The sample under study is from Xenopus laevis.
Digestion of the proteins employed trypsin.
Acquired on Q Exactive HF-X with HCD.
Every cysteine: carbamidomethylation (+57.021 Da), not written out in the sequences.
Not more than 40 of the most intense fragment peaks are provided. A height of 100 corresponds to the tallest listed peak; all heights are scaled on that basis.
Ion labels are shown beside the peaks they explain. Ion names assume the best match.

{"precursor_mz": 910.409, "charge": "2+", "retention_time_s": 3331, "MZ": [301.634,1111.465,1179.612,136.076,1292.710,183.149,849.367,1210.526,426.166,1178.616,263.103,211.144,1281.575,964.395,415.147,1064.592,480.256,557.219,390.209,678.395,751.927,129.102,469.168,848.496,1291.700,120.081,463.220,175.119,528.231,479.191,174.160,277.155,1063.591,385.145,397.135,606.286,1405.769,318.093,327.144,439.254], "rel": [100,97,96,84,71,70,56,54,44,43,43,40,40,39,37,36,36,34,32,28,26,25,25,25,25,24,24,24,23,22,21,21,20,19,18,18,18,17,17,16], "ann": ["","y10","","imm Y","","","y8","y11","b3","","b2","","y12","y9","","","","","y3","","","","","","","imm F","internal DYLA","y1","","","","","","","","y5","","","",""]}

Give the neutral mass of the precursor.
By the relation M = (m/z − 1.00728) × 2, M is 1818.803 Da.

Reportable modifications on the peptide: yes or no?
Yes, the peptide carries deamidation on N8.

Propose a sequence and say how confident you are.
FDYLAVFN[Deamidated]GGETDNTR (99%)